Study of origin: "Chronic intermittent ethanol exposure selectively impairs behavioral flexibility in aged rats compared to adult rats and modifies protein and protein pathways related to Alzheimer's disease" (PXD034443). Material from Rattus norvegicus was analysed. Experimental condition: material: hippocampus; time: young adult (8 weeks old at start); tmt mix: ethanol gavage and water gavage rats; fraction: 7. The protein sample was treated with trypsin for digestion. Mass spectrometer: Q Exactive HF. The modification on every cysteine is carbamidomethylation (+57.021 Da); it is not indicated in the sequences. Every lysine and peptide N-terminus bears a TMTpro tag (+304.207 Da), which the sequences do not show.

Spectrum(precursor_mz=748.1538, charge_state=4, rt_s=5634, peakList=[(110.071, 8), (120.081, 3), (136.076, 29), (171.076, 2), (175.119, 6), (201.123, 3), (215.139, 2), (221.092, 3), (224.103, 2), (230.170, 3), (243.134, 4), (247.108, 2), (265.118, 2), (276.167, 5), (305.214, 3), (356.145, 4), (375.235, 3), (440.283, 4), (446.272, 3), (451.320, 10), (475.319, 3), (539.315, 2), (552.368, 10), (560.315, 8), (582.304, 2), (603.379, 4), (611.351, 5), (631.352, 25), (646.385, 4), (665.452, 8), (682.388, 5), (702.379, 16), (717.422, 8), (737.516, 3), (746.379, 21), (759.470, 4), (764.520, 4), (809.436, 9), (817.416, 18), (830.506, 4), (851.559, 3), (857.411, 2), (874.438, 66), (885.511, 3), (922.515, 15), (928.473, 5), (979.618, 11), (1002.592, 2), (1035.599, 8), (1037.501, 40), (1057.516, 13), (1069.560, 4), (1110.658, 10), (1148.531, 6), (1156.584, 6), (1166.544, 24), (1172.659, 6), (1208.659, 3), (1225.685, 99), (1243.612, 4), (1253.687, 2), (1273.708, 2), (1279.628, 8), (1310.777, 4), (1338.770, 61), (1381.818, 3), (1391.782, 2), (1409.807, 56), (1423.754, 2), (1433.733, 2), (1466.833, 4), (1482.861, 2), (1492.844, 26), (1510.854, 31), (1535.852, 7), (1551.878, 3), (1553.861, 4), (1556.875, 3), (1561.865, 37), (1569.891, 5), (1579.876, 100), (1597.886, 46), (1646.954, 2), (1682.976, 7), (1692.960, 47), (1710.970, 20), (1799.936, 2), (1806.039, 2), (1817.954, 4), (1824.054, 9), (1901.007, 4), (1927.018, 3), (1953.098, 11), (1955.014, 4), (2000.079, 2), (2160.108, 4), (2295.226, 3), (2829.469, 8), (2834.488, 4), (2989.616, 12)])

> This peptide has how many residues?
Length: 22 residues.

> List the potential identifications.
KNQMDIATSLLEYGADANAVTR
Estimated confidence: 0.99
Alternative assignments: none in contention

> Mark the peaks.
175.119 → y1
276.167 → y2
375.235 → y3
446.272 → y4
560.315 → y5
631.352 → y6
746.379 → y7
817.416 → y8
874.438 → y9
1037.501 → y10
1166.544 → y11
1279.628 → y12
737.516 → b1
851.559 → b2
979.618 → b3
1110.658 → b4
1225.685 → b5
1338.770 → b6
1409.807 → b7
1510.854 → b8
1597.886 → b9
1710.970 → b10
1824.054 → b11
1953.098 → b12
857.411 → y9-NH3
1148.531 → y11-H2O
1208.659 → b5-NH3
1492.844 → b8-H2O
1579.876 → b9-H2O
1692.960 → b10-H2O
1806.039 → b11-H2O
1310.777 → a6
1381.818 → a7
1482.861 → a8
1569.891 → a9
1682.976 → a10
201.123 → int SL
215.139 → int LE-CO
221.092 → int YG
243.134 → int LE
136.076 → Y immonium
305.214 → whole tag

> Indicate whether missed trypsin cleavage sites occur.
1 skipped, after K1.

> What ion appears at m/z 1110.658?
The peak at m/z 1110.658 comes from b4, that is, the first 4 residues (KNQM), charge 1+.

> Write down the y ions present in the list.
y1, y2, y3, y4, y5, y6, y7, y8, y9, y10, y11 and y12.